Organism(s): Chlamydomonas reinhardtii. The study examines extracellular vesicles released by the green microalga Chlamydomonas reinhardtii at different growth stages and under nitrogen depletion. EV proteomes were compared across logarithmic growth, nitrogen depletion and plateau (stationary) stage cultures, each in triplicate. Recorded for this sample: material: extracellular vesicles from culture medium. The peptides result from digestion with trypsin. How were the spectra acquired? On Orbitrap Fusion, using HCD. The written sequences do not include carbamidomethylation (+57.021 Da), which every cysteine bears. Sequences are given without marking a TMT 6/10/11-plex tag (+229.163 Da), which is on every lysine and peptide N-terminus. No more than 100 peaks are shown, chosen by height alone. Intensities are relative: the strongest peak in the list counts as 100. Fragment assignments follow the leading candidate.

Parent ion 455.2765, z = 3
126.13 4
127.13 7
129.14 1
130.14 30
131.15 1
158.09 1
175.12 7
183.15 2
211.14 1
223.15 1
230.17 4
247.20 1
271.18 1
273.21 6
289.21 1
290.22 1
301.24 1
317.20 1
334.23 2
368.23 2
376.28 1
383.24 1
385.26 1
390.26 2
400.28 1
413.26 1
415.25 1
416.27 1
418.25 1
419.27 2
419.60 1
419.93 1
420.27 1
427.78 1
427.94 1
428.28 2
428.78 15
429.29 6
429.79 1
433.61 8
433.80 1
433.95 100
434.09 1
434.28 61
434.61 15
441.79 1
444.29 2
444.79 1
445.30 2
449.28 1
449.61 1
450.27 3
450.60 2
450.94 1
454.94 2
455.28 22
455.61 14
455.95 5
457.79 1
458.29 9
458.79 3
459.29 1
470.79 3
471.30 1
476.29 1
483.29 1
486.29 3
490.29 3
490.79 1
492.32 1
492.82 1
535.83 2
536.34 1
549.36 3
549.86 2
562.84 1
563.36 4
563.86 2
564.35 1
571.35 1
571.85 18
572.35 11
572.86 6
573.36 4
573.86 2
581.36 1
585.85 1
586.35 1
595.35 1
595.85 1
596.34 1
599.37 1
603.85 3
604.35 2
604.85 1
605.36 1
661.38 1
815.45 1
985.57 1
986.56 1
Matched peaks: 175.12 -> y1, 385.26 -> y3, 400.28 -> y5(2+), 317.20 -> b1, 418.25 -> b2, 490.29 -> b5(2+), 595.35 -> b7(2+), 158.09 -> y1-NH3, 271.18 -> y2-NH3, 368.23 -> y3-NH3, 289.21 -> a1, 390.26 -> a2, 433.95 -> precursor-CH4SO(3+), 449.28 -> precursor-H2O(3+), 455.28 -> precursor(3+), 230.17 -> tag ion, 126.13 -> reporter ion, 127.13 -> reporter ion, 129.14 -> reporter ion, 130.14 -> reporter ion, 131.15 -> reporter ion, 434.28 -> precursor-CH4SO(3+) iso1, 434.61 -> precursor-CH4SO(3+) iso2, 449.61 -> precursor-H2O(3+) iso1, 455.61 -> precursor(3+) iso1, 455.95 -> precursor(3+) iso2, 490.79 -> b5(2+) iso1, 595.85 -> b7(2+) iso1
Top candidate: STM[Oxidation]GKPIR - 90%
PTMs: oxidation on M3 | Molecular formula: C53[13C]8H108N14[15N]2O16S | Monoisotopic mass: 1362.8059 Da | Mass error: +1.3 ppm | Intensity explained: 63% | Cleavages seen: 5 of 7 | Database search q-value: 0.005 | Neutral mass: 1362.808 Da